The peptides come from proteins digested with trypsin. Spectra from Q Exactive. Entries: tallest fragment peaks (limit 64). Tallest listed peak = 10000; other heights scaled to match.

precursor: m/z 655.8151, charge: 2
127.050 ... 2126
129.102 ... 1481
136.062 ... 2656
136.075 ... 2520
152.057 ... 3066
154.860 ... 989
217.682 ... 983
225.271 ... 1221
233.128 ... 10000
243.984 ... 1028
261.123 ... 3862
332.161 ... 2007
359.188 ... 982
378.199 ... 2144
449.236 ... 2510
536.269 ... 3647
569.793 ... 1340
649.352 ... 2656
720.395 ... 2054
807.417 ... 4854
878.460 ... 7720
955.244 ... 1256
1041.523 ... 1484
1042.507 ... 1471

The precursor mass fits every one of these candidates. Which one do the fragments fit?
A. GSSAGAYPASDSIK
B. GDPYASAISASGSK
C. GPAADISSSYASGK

Answer: B, GDPYASAISASGSK. Matched b and y fragment ions: 1 for A, 9 for B and 0 for C.

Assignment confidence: 99%
Fragment assignments: 129.102 is y1-H2O, 136.075 is imm Y, 233.128 is internal PY-CO, 261.123 is internal PY, 332.161 is internal PYA, 378.199 is y4, 449.236 is y5, 536.269 is y6, 569.793 is y12(2+), 649.352 is y7, 720.395 is y8, 807.417 is y9, 878.460 is y10, 1041.523 is y11